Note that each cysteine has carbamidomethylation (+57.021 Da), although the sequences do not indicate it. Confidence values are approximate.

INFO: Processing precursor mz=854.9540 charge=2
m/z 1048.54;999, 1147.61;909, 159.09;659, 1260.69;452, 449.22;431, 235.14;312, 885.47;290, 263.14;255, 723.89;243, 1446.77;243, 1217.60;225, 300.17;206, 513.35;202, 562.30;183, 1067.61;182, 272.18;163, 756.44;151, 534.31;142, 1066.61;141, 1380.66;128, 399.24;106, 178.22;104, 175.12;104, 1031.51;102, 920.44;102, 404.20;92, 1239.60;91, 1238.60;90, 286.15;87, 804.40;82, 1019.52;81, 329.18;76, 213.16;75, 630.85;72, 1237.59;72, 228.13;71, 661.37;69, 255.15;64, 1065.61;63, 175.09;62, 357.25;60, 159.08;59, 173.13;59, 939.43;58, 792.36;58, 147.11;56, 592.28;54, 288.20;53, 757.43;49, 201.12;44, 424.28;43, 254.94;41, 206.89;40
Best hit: YVWLVYEQDRPLK (confident)
Chemical formula: C82H121N19O21
Calculated monoisotopic mass: 1707.8984 Da
Intensity explained: 73%
Bond coverage: 9 of 12
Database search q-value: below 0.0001
Protein's organism: Homo sapiens
Stretches of unproven order: Y1-V2, Q8-D9, P11-L12
Fragment matches: 147.11 = y1, 159.09 = imm W, 213.16 = int(LV), 235.14 = a2, 263.14 = b2, 272.18 = int(WL-CO), 286.15 = int(VW), 300.17 = int(WL), 357.25 = y3, 399.24 = int(VWL), 449.22 = b3, 513.35 = y4, 534.31 = a4, 562.30 = b4, 630.85 = y10++, 661.37 = b5, 723.89 = y11++, 756.44 = y6, 885.47 = y7, 1031.51 = y8-NH3, 1048.54 = y8, 1147.61 = y9, 1260.69 = y10, 1446.77 = y11

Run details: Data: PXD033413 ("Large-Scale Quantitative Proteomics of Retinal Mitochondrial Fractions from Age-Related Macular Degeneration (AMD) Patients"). The analysed material came from Homo sapiens. The sample: material: retinal pigment epithelium, organelle-enriched fraction; clinical group: early AMD (Minnesota Grading System stage 2). Proteins were cut into peptides with trypsin. Acquisition instrument: Orbitrap Fusion Lumos.